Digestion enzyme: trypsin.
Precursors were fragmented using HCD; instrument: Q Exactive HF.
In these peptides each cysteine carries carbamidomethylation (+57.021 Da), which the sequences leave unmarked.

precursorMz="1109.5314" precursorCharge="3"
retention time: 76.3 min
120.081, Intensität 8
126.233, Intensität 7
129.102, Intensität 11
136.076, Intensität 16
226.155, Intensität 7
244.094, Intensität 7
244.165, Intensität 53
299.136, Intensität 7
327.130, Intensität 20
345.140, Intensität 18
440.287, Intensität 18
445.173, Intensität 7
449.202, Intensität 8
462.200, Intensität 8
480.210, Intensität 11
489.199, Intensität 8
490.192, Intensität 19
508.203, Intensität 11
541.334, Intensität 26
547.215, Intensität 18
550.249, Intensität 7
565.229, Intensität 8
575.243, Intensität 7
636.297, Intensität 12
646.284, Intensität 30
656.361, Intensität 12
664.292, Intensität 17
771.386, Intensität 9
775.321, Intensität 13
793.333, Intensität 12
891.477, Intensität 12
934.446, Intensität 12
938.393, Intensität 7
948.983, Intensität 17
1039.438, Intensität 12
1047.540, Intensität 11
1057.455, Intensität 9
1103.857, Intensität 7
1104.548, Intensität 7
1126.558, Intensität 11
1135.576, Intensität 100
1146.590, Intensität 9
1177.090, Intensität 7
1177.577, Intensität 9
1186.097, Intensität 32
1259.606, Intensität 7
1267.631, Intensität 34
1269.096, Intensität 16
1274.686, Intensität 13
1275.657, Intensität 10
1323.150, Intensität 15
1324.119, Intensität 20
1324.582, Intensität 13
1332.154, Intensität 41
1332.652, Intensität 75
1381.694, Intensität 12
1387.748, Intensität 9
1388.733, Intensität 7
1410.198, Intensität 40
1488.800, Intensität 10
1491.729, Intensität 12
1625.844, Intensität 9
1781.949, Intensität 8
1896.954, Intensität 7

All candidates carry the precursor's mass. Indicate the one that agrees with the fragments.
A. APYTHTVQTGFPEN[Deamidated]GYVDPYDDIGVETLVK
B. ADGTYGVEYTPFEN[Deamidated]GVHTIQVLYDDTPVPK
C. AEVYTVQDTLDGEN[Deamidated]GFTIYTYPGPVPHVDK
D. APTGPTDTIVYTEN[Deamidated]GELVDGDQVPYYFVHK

ADGTYGVEYTPFEN[Deamidated]GVHTIQVLYDDTPVPK, option B. Matches (b and y ions) = 0 for A, 30 for B, 1 for C and 0 for D.

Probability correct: 98%
Assigned peaks: imm F (120.081), y1-H2O (129.102), imm Y (136.076), y2-H2O (226.155), b3 (244.094), y2 (244.165), b4-H2O (327.130), b4 (345.140), y4 (440.287), internal YGVE (449.202), a5 (480.210), internal PFEN[Deamidated] (489.199), b5-H2O (490.192), b5 (508.203), y5 (541.334), b6-H2O (547.215), b6 (565.229), a7 (636.297), b7-H2O (646.284), y6 (656.361), b7 (664.292), y7 (771.386), b8-H2O (775.321), b8 (793.333), y16²⁺ (891.477), y8 (934.446), b9-H2O (938.393), y17²⁺ (948.983), b10-H2O (1039.438), y9 (1047.540), b10 (1057.455), precursor-NH3³⁺ (1103.857), y20-H2O²⁺ (1126.558), y20²⁺ (1135.576), y10 (1146.590), y21-H2O²⁺ (1177.090), y21-NH3²⁺ (1177.577), y21²⁺ (1186.097), y22²⁺ (1267.631), y11 (1274.686), y23-H2O²⁺ (1323.150), y23²⁺ (1332.154), y23²⁺ iso1 (1332.652), y24²⁺ (1381.694), y12 (1387.748), y25²⁺ (1410.198), y13 (1488.800), y26²⁺ (1491.729), y14 (1625.844), y16 (1781.949), y17 (1896.954)